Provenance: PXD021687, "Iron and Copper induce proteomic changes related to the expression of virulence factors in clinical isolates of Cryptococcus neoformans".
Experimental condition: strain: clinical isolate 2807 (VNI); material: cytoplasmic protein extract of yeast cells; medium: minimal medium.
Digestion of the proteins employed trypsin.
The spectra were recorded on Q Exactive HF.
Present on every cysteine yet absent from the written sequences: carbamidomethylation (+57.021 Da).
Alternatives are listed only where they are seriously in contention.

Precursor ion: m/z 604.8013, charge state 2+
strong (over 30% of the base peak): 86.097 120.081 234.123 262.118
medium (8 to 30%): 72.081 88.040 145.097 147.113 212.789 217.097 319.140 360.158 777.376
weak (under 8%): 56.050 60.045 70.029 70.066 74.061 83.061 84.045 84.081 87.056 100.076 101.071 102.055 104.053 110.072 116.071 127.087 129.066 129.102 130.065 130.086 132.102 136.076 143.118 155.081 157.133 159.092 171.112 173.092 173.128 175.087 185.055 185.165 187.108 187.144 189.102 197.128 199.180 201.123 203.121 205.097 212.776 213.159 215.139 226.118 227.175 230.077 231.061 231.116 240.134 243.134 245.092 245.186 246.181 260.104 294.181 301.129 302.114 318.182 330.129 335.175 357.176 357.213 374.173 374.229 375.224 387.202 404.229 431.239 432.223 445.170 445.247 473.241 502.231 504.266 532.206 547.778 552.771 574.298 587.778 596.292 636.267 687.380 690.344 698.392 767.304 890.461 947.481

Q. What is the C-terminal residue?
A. Lysine (K)

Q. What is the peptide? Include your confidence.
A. NFGLSWEEVK - 99%

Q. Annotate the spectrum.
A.
234.123 → a2
262.118 → b2
86.097 → immonium L/I
120.081 → immonium F
319.140 → b3
72.081 → immonium V
147.113 → y1
777.376 → y6
246.181 → y2
129.102 → y1-H2O
947.481 → y8
87.056 → a1
690.344 → y5
130.086 → y1-NH3
375.224 → y3
504.266 → y4
302.114 → b3-NH3
432.223 → b4
404.229 → a4
357.213 → y3-H2O
205.097 → int(FG)
596.292 → prec-NH3 2+
171.112 → int(GL)
245.092 → b2-NH3
84.081 → immonium K-NH3
102.055 → immonium E
159.092 → immonium W
84.045 → immonium E-H2O
201.123 → int(LS)
387.202 → int(LSW)
143.118 → int(GL-CO)
532.206 → int(SWEE)
173.128 → int(LS-CO)
890.461 → y7
60.045 → immonium S
445.170 → int(WEE)
318.182 → int(FGL)
502.231 → b5-NH3
547.778 → y9 2+
301.129 → b3-H2O

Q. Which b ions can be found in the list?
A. b2, b3 and b4.